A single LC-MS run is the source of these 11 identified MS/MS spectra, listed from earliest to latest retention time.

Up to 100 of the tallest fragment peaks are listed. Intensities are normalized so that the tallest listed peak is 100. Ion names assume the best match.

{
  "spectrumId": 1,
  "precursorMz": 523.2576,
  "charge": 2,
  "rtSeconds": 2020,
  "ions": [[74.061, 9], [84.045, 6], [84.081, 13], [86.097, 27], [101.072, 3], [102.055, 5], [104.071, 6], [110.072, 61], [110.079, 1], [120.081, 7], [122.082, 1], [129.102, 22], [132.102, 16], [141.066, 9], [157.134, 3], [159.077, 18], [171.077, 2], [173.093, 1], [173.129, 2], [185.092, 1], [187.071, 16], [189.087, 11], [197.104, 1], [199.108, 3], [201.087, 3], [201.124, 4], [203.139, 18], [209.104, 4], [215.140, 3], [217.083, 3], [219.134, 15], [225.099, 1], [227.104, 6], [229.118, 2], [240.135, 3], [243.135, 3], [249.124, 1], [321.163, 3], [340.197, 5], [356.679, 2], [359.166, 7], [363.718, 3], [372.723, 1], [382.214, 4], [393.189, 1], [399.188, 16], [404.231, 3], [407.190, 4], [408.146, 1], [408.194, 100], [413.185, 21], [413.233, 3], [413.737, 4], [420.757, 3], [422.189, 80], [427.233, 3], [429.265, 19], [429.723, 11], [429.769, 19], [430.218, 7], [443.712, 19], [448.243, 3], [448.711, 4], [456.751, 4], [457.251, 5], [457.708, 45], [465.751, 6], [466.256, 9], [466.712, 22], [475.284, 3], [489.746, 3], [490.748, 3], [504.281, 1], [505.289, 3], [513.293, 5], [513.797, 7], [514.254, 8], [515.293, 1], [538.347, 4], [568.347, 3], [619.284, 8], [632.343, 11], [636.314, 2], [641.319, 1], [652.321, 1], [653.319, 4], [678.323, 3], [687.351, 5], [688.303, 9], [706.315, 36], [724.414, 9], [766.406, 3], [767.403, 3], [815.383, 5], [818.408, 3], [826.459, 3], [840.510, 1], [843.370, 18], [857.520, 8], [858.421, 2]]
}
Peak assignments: 132.102 [y(1) +L]; 203.139 [y(2) +A]; 340.197 [y(3) +H]; 427.233 [y(4) +S]; 687.351 [y(6) +PY]; 359.166 [b(3) +SDR]; 619.284 [b(5) +PY]; 706.315 [b(6) +S]; 843.370 [b(7) +H]; 422.189 [b(7)(2+)]; 457.708 [b(8)(2+) +A]; 688.303 [b(6)-18]; 413.185 [b(7)-18(2+)]; 448.711 [b(8)-18(2+)]; 678.323 [a(6)]; 815.383 [a(7)]; 514.254 [parent-18(2+)]; 86.097 [imm(L/I)]; 110.072 [imm(H)]
Suggested sequence: SDRPYSHAL
Est. probability: 0.99
Explained intensity: 41% | Precursor neutral mass: 1044.501 Da

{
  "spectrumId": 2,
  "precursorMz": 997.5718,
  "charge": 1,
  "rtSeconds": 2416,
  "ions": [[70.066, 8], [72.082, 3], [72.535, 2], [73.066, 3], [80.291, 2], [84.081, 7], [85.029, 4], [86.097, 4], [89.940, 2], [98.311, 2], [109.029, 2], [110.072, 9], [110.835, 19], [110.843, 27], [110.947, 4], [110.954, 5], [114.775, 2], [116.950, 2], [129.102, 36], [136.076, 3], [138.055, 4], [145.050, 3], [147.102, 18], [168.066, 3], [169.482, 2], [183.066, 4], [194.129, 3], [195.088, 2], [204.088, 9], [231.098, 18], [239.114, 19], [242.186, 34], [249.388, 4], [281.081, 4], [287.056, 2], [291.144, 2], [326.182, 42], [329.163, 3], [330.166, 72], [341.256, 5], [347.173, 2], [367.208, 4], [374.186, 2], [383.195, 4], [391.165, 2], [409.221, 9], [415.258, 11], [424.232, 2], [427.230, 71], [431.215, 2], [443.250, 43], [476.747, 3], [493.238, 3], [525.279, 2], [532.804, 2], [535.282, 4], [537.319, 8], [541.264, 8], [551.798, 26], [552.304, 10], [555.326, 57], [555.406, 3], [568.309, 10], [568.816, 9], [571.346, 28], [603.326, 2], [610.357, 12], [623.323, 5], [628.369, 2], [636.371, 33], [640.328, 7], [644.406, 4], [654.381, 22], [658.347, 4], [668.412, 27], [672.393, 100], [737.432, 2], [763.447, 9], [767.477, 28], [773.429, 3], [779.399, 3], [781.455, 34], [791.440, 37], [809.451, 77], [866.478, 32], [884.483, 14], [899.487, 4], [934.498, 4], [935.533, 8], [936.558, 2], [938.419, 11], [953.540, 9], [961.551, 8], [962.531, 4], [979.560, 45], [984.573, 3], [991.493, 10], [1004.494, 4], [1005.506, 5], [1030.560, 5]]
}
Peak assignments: 326.182 [y(3) +HGL]; 427.230 [y(4) +T]; 555.326 [y(5) +K]; 668.412 [y(6) +L]; 767.477 [y(7) +V]; 231.098 [b(2) +TE]; 330.166 [b(3) +V]; 443.250 [b(4) +L]; 571.346 [b(5) +K]; 672.393 [b(6) +T]; 809.451 [b(7) +H]; 866.478 [b(8) +G]; 409.221 [y(4)-18]; 537.319 [y(5)-18]; 654.381 [b(6)-18]; 791.440 [b(7)-18]; 415.258 [a(4)]; 781.455 [a(7)]; 979.560 [parent-18]; 195.088 [internal HG]; 239.114 [internal TH]; 242.186 [internal LK]; 341.256 [internal VLK]; 367.208 [internal KTH]; 424.232 [internal KTHG]; 72.082 [imm(V)]; 84.081 [imm(K-17)]; 86.097 [imm(L/I)]; 110.072 [imm(H)]
Suggested sequence: TEVLKTHGL
Est. probability: 0.99
Explained intensity: 65% | Precursor neutral mass: 996.565 Da

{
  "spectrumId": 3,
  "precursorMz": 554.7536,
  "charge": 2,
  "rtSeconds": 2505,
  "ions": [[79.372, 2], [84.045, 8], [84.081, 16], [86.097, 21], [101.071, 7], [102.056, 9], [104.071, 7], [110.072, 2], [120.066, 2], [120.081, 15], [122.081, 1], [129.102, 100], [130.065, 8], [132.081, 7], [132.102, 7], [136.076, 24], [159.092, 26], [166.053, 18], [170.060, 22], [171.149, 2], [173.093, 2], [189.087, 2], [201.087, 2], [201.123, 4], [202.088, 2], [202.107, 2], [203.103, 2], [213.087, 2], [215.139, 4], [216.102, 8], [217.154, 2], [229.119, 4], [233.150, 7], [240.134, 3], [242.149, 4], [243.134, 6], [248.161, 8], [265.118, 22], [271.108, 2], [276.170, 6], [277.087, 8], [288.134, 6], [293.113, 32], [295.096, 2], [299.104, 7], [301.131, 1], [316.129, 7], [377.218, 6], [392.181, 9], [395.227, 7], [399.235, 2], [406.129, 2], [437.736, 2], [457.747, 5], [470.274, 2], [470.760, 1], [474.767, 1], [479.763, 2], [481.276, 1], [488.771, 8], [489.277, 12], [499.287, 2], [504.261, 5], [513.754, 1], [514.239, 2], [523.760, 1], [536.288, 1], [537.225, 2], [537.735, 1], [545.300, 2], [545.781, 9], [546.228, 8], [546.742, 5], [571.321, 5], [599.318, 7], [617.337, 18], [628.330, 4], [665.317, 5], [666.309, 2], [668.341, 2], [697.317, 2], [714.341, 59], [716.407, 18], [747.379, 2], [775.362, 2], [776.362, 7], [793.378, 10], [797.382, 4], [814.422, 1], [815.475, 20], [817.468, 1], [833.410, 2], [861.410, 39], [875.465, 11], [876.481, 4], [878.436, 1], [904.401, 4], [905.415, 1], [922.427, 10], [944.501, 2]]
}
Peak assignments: 166.053 [y(1) +M[+15.9949]]; 295.096 [y(2) +E]; 537.225 [y(4) +LE]; 665.317 [y(5) +K]; 793.378 [y(6) +Q]; 922.427 [y(7) +E]; 316.129 [b(2) +WE]; 814.422 [b(6)]; 277.087 [y(2)-18]; 406.129 [y(3)-18]; 775.362 [y(6)-18]; 776.362 [y(6)-17]; 904.401 [y(7)-18]; 668.341 [b(5)-17]; 797.382 [b(6)-17]; 288.134 [a(2)]; 84.045 [imm(E-18)]; 84.081 [imm(K-17)]; 86.097 [imm(L/I)]; 101.071 [imm(Q)]; 102.056 [imm(E)]; 159.092 [imm(W)]
Suggested sequence: WEQKLEEM[+15.9949]
Est. probability: 0.99
Explained intensity: 22% | Precursor neutral mass: 1107.493 Da

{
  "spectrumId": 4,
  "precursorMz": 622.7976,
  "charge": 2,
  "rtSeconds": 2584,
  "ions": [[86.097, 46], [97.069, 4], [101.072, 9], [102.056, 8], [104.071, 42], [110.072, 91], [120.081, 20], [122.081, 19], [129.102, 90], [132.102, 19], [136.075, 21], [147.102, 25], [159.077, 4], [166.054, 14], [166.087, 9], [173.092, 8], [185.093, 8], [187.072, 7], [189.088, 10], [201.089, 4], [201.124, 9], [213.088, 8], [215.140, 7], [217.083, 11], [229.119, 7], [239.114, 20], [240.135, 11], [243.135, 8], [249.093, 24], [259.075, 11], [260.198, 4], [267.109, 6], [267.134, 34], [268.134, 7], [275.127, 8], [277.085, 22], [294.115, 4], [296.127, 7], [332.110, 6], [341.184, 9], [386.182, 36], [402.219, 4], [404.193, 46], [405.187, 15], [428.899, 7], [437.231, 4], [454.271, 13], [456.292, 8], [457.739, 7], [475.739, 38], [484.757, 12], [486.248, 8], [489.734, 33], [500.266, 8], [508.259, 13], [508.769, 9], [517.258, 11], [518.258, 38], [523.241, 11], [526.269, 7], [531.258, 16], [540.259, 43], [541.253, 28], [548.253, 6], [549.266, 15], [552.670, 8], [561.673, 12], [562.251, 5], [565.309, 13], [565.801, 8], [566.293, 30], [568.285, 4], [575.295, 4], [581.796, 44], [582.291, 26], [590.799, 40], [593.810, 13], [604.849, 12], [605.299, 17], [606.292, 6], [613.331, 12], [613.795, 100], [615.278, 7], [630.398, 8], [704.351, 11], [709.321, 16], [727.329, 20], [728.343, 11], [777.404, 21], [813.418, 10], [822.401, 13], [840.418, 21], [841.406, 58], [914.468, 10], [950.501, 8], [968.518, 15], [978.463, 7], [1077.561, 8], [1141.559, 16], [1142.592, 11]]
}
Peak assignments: 166.087 [y(1) +F]; 267.134 [y(2) +T]; 404.193 [y(3) +H]; 541.253 [y(4) +H]; 727.329 [y(5) +W]; 840.418 [y(6) +I]; 968.518 [y(7) +K]; 484.757 [y(7)(2+)]; 277.085 [b(2) +M[+15.9949]E]; 405.187 [b(3) +K]; 518.258 [b(4) +I]; 704.351 [b(5) +W]; 841.406 [b(6) +H]; 978.463 [b(7) +H]; 489.734 [b(7)(2+)]; 540.259 [b(8)(2+) +T]; 386.182 [y(3)-18]; 523.241 [y(4)-18]; 709.321 [y(5)-18]; 822.401 [y(6)-18]; 950.501 [y(7)-18]; 213.088 [b(2)-64]; 259.075 [b(2)-18]; 341.184 [b(3)-64]; 777.404 [b(6)-64]; 914.468 [b(7)-64]; 531.258 [b(8)-18(2+)]; 249.093 [a(2)]; 590.799 [parent-64(2+)]; 613.795 [parent-18(2+)]; 239.114 [internal HT]; 275.127 [internal HH]; 437.231 [internal IWH]; 562.251 [internal WHHT]; 86.097 [imm(L/I)]; 102.056 [imm(E)]; 110.072 [imm(H)]; 120.081 [imm(F)]
Suggested sequence: M[+15.9949]EKIWHHTF
Est. probability: 0.99
Explained intensity: 54% | Precursor neutral mass: 1243.581 Da

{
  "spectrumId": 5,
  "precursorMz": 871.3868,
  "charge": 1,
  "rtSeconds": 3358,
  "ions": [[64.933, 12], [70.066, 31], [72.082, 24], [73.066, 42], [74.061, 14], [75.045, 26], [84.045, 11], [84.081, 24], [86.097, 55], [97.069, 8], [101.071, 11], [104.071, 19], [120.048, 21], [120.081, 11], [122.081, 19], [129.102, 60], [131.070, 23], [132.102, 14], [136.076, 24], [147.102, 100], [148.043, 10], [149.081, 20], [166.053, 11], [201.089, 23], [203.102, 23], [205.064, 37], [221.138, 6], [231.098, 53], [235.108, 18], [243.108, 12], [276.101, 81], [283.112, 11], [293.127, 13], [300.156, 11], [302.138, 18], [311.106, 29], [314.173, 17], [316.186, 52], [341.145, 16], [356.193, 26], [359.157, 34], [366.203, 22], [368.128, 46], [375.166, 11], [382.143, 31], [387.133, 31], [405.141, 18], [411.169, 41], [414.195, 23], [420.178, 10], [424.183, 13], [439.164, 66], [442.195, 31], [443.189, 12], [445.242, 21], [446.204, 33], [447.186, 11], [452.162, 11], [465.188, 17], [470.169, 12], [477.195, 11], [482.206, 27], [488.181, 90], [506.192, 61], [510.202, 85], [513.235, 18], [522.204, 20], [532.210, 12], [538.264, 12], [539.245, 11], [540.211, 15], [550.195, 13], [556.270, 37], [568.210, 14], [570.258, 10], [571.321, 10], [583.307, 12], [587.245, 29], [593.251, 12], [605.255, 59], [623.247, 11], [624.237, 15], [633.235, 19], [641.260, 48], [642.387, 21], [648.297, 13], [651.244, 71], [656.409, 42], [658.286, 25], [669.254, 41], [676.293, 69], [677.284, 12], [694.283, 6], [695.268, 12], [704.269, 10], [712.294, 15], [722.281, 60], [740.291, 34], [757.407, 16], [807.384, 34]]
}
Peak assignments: 132.102 [y(1) +L]; 366.203 [y(3) +YA]; 513.235 [y(4) +M[+15.9949]]; 570.258 [y(5) +G]; 231.098 [b(2) +TE]; 302.138 [b(3) +A]; 359.157 [b(4) +G]; 506.192 [b(5) +M[+15.9949]]; 669.254 [b(6) +Y]; 740.291 [b(7) +A]; 341.145 [b(4)-18]; 442.195 [b(5)-64]; 488.181 [b(5)-18]; 605.255 [b(6)-64]; 651.244 [b(6)-18]; 676.293 [b(7)-64]; 722.281 [b(7)-18]; 74.061 [a(1)]; 203.102 [a(2)]; 641.260 [a(6)]; 712.294 [a(7)]; 807.384 [parent-64]; 276.101 [internal AGM[+15.9949]]; 368.128 [internal GM[+15.9949]Y]; 382.143 [internal M[+15.9949]YA]; 439.164 [internal AGM[+15.9949]Y]; 84.045 [imm(E-18)]; 86.097 [imm(L/I)]; 136.076 [imm(Y)]
Suggested sequence: TEAGM[+15.9949]YAL
Est. probability: 0.99
Explained intensity: 43% | Precursor neutral mass: 870.380 Da

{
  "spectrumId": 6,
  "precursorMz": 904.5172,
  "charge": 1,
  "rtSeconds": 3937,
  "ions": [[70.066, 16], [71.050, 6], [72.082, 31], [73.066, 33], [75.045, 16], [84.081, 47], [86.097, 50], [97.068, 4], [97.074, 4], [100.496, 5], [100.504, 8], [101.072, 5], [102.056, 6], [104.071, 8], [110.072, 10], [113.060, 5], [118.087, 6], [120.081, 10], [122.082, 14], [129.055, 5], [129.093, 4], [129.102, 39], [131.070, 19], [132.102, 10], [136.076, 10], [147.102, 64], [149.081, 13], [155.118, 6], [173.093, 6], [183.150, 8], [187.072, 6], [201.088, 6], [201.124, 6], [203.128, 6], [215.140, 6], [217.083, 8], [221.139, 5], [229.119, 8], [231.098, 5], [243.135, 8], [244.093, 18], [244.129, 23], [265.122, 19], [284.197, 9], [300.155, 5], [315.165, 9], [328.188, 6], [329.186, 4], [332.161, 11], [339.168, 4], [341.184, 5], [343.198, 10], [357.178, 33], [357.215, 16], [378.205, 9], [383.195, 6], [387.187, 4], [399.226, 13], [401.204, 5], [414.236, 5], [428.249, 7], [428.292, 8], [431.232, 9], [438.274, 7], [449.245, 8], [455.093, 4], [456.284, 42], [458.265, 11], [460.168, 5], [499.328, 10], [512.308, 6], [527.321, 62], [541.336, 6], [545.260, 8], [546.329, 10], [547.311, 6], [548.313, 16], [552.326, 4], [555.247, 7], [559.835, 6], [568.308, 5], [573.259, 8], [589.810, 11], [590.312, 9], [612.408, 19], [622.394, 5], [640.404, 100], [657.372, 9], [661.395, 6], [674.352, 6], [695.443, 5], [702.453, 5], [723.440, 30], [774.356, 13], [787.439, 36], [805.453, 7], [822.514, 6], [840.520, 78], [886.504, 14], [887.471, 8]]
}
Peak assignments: 118.087 [y(1) +V]; 265.122 [y(2) +M[+15.9949]]; 378.205 [y(3) +L]; 449.245 [y(4) +A]; 548.313 [y(5) +V]; 661.395 [y(6) +I]; 244.129 [b(2) +KD]; 357.215 [b(3) +I]; 456.284 [b(4) +V]; 527.321 [b(5) +A]; 640.404 [b(6) +L]; 787.439 [b(7) +M[+15.9949]]; 201.124 [y(2)-64]; 431.232 [y(4)-18]; 438.274 [b(4)-18]; 622.394 [b(6)-18]; 723.440 [b(7)-64]; 499.328 [a(5)]; 612.408 [a(6)]; 840.520 [parent-64]; 886.504 [parent-18]; 284.197 [internal IVA]; 328.188 [internal DIV]; 399.226 [internal DIVA]; 72.082 [imm(V)]; 84.081 [imm(K-17)]; 86.097 [imm(L/I)]
Suggested sequence: KDIVALM[+15.9949]V
Est. probability: 0.99
Explained intensity: 49% | Precursor neutral mass: 903.510 Da

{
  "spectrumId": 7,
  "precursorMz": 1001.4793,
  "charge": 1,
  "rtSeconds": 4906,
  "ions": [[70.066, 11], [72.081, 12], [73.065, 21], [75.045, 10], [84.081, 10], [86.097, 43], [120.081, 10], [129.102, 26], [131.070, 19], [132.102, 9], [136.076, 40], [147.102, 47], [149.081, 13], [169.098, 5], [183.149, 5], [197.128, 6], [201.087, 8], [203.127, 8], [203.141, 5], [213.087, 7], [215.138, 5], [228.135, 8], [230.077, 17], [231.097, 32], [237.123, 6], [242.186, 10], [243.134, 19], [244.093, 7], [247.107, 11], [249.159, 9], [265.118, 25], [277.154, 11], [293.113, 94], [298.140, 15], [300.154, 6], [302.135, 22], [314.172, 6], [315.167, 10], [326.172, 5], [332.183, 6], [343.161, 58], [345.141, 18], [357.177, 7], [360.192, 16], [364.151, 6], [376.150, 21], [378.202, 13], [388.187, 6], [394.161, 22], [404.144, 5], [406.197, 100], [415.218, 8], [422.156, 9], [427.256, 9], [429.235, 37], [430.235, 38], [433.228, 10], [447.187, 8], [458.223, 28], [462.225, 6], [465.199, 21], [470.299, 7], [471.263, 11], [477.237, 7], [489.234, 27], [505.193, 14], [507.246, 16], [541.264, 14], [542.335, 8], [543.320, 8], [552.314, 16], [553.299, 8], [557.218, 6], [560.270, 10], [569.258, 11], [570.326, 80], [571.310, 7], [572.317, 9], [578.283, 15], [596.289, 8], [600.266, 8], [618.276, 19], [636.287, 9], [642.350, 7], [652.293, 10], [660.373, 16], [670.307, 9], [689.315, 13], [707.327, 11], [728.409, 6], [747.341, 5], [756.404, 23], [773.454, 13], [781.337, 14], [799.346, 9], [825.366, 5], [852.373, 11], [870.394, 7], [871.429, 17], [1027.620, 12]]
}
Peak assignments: 132.102 [y(1) +L]; 203.141 [y(2) +A]; 332.183 [y(3) +E]; 433.228 [y(4) +T]; 596.289 [y(5) +Y]; 293.113 [b(2) +YE]; 406.197 [b(3) +L]; 569.258 [b(4) +Y]; 670.307 [b(5) +T]; 799.346 [b(6) +E]; 870.394 [b(7) +A]; 314.172 [y(3)-18]; 415.218 [y(4)-18]; 578.283 [y(5)-18]; 652.293 [b(5)-18]; 781.337 [b(6)-18]; 852.373 [b(7)-18]; 265.118 [a(2)]; 378.202 [a(3)]; 541.264 [a(4)]; 302.135 [internal TEA]; 376.150 [internal YTE-18]; 394.161 [internal YTE]; 465.199 [internal YTEA]; 507.246 [internal ELYT]; 86.097 [imm(L/I)]; 136.076 [imm(Y)]
Suggested sequence: YELYTEAL
Est. probability: 0.99
Explained intensity: 36% | Precursor neutral mass: 1000.472 Da

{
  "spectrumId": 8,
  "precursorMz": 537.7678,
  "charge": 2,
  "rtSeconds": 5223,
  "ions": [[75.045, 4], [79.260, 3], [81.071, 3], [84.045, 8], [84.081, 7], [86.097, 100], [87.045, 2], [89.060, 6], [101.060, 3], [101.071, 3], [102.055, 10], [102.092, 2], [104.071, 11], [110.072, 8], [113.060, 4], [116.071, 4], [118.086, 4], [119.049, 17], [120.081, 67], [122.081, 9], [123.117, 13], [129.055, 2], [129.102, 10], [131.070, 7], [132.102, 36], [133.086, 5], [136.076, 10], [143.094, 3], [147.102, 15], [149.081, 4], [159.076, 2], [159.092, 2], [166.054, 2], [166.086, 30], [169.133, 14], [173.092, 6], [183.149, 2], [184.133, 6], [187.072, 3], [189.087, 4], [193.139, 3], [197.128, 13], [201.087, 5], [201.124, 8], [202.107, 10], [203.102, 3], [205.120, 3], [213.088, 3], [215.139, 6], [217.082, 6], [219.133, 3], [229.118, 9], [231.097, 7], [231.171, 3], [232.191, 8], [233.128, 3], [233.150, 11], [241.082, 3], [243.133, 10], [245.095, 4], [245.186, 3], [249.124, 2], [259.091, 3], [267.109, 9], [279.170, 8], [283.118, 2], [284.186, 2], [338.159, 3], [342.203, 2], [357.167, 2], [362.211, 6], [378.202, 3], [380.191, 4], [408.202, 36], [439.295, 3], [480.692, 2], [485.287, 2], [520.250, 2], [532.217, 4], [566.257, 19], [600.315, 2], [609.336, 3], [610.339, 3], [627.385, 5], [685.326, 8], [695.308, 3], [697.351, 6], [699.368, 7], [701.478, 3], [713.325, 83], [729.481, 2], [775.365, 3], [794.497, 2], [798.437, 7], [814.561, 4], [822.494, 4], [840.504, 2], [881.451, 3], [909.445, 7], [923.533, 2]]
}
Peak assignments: 166.086 [y(1) +F]; 362.211 [y(3) +PV]; 267.109 [b(2) +HE]; 380.191 [b(3) +I]; 566.257 [b(5) +GE]; 713.325 [b(6) +F]; 357.167 [b(6)(2+)]; 909.445 [b(8) +PV]; 695.308 [b(6)-18]; 685.326 [a(6)]; 881.451 [a(8)]; 84.045 [imm(E-18)]; 86.097 [imm(L/I)]; 102.055 [imm(E)]; 110.072 [imm(H)]; 120.081 [imm(F)]
Suggested sequence: HEIGEFPVF
Est. probability: 0.99
Explained intensity: 43% | Precursor neutral mass: 1073.521 Da

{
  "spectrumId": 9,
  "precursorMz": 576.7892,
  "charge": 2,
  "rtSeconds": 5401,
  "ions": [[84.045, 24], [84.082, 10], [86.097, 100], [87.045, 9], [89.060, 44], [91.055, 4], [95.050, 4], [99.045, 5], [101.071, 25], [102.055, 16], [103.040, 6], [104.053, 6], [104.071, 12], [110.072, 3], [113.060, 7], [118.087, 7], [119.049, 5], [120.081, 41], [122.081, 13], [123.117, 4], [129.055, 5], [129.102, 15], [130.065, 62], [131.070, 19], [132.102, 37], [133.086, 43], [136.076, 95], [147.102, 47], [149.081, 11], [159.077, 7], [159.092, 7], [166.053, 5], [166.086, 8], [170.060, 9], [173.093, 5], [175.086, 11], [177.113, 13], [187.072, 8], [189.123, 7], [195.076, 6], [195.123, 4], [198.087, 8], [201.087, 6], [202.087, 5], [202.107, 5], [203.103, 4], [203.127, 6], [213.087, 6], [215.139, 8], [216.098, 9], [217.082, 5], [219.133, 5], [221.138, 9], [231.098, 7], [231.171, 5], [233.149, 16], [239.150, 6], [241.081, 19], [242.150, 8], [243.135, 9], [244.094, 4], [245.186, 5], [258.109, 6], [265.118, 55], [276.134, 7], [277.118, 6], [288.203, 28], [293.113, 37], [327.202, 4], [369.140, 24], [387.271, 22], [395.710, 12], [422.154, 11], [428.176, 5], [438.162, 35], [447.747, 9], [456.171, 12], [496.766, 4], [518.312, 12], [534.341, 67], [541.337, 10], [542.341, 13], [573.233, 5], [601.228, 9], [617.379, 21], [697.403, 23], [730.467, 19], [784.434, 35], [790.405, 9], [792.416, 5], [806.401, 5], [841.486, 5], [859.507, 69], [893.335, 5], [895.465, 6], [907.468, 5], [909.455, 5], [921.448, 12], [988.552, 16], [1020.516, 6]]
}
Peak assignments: 132.102 [y(1) +L]; 288.203 [y(2) +R]; 387.271 [y(3) +V]; 534.341 [y(4) +F]; 697.403 [y(5) +Y]; 784.434 [y(6) +S]; 241.081 [b(2) +[-17.0265]-QE]; 369.140 [b(3) +Q]; 456.171 [b(4) +S]; 895.465 [y(7)-17]; 447.747 [y(7)-18(2+)]; 438.162 [b(4)-18]; 601.228 [b(5)-18]; 84.045 [a(1)]; 213.087 [a(2)]; 428.176 [a(4)]; 86.097 [imm(L/I)]; 101.071 [imm(Q)]; 102.055 [imm(E)]; 120.081 [imm(F)]; 136.076 [imm(Y)]
Suggested sequence: [-17.0265]-QEQSYFVRL
Est. probability: 0.99
Explained intensity: 41% | Precursor neutral mass: 1151.564 Da

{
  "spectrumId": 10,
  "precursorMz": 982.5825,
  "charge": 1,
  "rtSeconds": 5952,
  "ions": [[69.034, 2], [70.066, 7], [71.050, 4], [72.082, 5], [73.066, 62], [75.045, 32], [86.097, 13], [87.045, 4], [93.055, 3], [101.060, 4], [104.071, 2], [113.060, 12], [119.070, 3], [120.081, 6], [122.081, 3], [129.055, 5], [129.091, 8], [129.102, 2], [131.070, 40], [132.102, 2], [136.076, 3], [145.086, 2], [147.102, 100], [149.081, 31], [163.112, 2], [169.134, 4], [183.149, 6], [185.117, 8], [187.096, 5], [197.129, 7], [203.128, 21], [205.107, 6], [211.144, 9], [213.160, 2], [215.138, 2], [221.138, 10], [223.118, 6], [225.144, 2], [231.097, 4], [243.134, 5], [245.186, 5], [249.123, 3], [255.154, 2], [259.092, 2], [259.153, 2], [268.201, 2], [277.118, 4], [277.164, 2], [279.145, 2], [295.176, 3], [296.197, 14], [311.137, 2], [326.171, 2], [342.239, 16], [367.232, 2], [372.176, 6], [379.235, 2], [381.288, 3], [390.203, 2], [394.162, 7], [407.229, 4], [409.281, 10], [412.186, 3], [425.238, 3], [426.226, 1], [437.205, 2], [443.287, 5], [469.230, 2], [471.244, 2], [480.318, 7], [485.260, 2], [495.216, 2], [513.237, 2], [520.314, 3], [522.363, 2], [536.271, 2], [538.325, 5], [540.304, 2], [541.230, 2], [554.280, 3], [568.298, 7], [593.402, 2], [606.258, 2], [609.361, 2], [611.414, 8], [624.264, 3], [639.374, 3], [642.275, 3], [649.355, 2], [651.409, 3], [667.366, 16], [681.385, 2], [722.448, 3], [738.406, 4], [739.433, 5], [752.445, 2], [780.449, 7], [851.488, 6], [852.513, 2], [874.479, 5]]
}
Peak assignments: 132.102 [y(1) +L]; 611.414 [y(6)]; 243.134 [b(2) +LE]; 372.176 [b(3) +E]; 469.230 [b(4) +P]; 568.298 [b(5) +V]; 667.366 [b(6) +V]; 780.449 [b(7) +L]; 851.488 [b(8) +A]; 722.448 [y(7)-18]; 649.355 [b(6)-18]; 215.138 [a(2)]; 540.304 [a(5)]; 639.374 [a(6)]; 70.066 [imm(P)]; 72.082 [imm(V)]; 86.097 [imm(L/I)]
Suggested sequence: LEEPVVLAL
Est. probability: 0.90
Explained intensity: 14% | Precursor neutral mass: 981.575 Da

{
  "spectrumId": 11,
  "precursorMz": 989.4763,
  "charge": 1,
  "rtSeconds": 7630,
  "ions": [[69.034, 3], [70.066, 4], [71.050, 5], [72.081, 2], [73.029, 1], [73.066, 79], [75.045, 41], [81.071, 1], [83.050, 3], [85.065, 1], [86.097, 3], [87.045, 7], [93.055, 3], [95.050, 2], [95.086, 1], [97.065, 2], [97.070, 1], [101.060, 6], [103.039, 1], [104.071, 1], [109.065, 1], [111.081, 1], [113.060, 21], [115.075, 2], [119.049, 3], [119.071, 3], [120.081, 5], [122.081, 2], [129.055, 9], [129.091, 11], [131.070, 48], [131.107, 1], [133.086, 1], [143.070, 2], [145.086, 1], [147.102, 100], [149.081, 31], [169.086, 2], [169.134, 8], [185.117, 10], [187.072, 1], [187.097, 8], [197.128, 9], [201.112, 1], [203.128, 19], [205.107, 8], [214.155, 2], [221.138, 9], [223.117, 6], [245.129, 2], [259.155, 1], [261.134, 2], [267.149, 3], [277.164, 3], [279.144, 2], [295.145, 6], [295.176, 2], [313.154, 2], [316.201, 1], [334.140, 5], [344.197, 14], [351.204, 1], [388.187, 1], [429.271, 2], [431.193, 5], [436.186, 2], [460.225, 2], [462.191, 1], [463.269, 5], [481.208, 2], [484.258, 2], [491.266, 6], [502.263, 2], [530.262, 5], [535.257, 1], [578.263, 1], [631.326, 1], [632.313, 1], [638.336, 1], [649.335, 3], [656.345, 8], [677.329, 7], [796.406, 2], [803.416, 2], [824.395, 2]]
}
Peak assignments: 313.154 [y(2) +FF]; 460.225 [y(3) +F]; 656.345 [y(5) +PV]; 803.416 [y(6) +F]; 187.072 [b(2) +GE]; 334.140 [b(3) +F]; 431.193 [b(4) +P]; 530.262 [b(5) +V]; 677.329 [b(6) +F]; 824.395 [b(7) +F]; 295.145 [y(2)-18]; 502.263 [a(5)]; 649.335 [a(6)]; 796.406 [a(7)]; 70.066 [imm(P)]; 72.081 [imm(V)]; 120.081 [imm(F)]
Suggested sequence: GEFPVFFF
Est. probability: 0.90
Explained intensity: 11% | Precursor neutral mass: 988.469 Da

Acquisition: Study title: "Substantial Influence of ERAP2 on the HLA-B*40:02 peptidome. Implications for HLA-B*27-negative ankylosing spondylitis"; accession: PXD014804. Taxonomy: Homo sapiens. Conditions of this sample: strain: HMy2.C1R transfected with HLA-B*40:02; material: B lymphoblastoid cells; extract: HLA class I-bound peptides (W6/32 immunoaffinity, acid elution). No digest: the peptides were measured without adding a protease. The mass spectrometer used was Q Exactive, with HCD as the fragmentation method.